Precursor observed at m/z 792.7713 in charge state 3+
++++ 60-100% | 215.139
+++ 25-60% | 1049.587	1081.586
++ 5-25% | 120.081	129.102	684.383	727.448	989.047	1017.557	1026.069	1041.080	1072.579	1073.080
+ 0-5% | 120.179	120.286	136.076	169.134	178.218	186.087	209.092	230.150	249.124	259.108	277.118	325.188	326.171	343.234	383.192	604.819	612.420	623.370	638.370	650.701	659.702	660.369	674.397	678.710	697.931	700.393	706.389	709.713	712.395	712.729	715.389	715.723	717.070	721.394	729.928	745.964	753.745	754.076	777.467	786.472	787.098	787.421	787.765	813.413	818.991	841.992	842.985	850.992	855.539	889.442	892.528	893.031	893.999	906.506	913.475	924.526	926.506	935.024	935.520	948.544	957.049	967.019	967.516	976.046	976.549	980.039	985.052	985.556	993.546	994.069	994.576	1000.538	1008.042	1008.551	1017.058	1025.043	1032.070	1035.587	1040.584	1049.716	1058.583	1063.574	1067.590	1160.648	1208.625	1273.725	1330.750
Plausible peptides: {"TKIIRDKGTM(+15.99)LGKIEFEGQPV": 0.99}
Modifications: oxidation on M10
Monoisotopic mass: 2375.2883 Da
Cleavages seen: 15 of 20
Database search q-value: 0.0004
Organism: Homo sapiens
Residues the ladder does not order: T1-K2, I4-R5, G8-M10, P20-V21
Peak annotations: immonium F at 120.081, int(GQ) at 186.087, y2 at 215.139, b2 at 230.150, int(EF-CO) at 249.124, int(EF-H2O) at 259.108, int(EF) at 277.118, y3-H2O at 325.188, y3-NH3 at 326.171, b3 at 343.234, y4-NH3 at 383.192, b5 at 612.420, b6 at 727.448, b13(2+) at 729.928, b14-H2O(2+) at 777.467, b14(2+) at 786.472, parent-NH3(3+) at 787.098, b15-H2O(2+) at 841.992, b15(2+) at 850.992, b7 at 855.539, b16(2+) at 924.526, b17-H2O(2+) at 980.039, b17(2+) at 989.047, b18-H2O(2+) at 1008.551, b18(2+) at 1017.557, b19-H2O(2+) at 1072.579, b19-NH3(2+) at 1073.080, b19(2+) at 1081.586, b10 at 1160.648, b11 at 1273.725, b12 at 1330.750

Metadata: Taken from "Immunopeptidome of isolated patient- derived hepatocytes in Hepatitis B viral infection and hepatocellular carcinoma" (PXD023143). Species: Homo sapiens. The sample: extract: HLA-I bound peptides (immunoprecipitation). Enzyme: none (no digestion step). Instrument and fragmentation method: Orbitrap Fusion Lumos, HCD.